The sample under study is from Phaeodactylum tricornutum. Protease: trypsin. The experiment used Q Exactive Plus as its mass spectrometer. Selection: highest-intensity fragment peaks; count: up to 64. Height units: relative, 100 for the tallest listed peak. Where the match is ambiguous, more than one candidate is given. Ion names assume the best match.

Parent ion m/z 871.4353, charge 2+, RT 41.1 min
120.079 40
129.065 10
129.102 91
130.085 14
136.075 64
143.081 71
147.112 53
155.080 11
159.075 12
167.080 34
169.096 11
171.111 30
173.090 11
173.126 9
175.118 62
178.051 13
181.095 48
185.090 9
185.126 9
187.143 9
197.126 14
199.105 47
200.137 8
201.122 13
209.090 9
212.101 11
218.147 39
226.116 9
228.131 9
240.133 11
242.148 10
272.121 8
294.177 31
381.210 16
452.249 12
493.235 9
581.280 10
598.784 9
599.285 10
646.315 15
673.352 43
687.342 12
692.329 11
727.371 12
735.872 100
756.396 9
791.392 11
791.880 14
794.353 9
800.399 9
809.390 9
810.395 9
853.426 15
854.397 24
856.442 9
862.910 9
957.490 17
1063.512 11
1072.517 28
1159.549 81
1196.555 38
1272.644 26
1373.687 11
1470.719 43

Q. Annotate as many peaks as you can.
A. F immonium (120.079), y1-H2O (129.102), y1-NH3 (130.085), Y immonium (136.075), b2 (143.081), y1 (147.112), int PT-CO (171.111), int PT-H2O (181.095), int PT (199.105), y2-H2O (200.137), y2-NH3 (201.122), y2 (218.147), b3 (272.121), y3 (381.210), y4 (452.249), y5 (581.280), y12 2+ (687.342), y13-NH3 2+ (727.371), y13 2+ (735.872), y14-H2O 2+ (791.392), y14-NH3 2+ (791.880), y14 2+ (800.399), y7 (856.442), p-NH3 2+ (862.910), y8 (957.490), y9 (1072.517), y10 (1159.549), y11 (1272.644), y12 (1373.687), y13 (1470.719)

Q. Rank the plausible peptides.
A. AAEPTLSDTFKEAYAK, probability 99%

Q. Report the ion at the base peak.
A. The peak at m/z 735.872 comes from y13 2+, that is, the last 13 residues (PTLSDTFKEAYAK), charge 2+.

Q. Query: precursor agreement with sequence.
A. Against the calculated m/z of 871.4358, the error is -0.6 ppm.

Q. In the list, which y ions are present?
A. y1, y2, y3, y4, y5, y7, y8, y9, y10, y11, y12, y13 and y14.

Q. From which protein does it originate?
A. Obg-like ATPase homolog (PHATRDRAFT_23371, B7GBB5), residues 186 to 201.